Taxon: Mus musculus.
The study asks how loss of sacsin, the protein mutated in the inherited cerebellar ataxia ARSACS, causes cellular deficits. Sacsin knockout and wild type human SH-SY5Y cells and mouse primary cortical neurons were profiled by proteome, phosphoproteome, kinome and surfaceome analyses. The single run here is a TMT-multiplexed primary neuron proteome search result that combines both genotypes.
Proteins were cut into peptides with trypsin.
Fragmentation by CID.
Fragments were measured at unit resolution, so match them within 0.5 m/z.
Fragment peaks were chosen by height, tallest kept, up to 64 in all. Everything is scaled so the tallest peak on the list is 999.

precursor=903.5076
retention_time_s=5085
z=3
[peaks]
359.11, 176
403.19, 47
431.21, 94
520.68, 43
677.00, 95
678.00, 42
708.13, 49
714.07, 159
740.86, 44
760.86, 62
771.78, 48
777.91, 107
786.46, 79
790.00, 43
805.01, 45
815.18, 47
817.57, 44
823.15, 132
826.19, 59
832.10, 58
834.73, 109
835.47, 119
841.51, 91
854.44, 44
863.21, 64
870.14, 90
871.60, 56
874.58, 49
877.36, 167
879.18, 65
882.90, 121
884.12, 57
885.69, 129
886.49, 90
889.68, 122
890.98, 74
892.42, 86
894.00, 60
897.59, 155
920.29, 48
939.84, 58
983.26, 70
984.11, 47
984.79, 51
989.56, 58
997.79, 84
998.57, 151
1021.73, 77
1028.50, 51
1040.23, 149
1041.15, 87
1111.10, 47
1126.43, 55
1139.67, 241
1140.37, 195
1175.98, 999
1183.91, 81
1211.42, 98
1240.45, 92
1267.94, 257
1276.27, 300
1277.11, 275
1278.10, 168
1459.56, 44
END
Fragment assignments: 359.11: y3 +ALR; 786.46: y14(2+); 835.47: y15(2+) +P; 863.21: y16(2+) +G; 998.57: y19(2+) +GVL; 1139.67: y22(2+) +PGE; 431.21: b3 +[TMT6plex]-GGS; 714.07: b6 +PGE; 870.14: b8 +GV; 983.26: b9 +L; 1040.23: b10 +G; 841.51: b16(2+); 889.68: b17(2+) +P; 1175.98: b22(2+); 1267.94: b24(2+) +AL; 854.44: y16-H2O(2+); 403.19: a3; 1211.42: y24(2+) or b23(2+); 897.59: precursor-H2O(3+); 984.11: b9 iso1; 1041.15: b10 iso1
Matches:
* [TMT6plex]-GGSPGEGVLGPPPPPRPVPFLDALR | 99%
Chemical formula: C122[13C]4H199N32[15N]O33 | Mass error: -0.1 ppm | Bonds covered: 10 of 24 | Precursor neutral mass: 2707.501 Da | Order taken from the database: G1-S3, P4-E6, G7-V8, P12-R16, V18-D22, A23-L24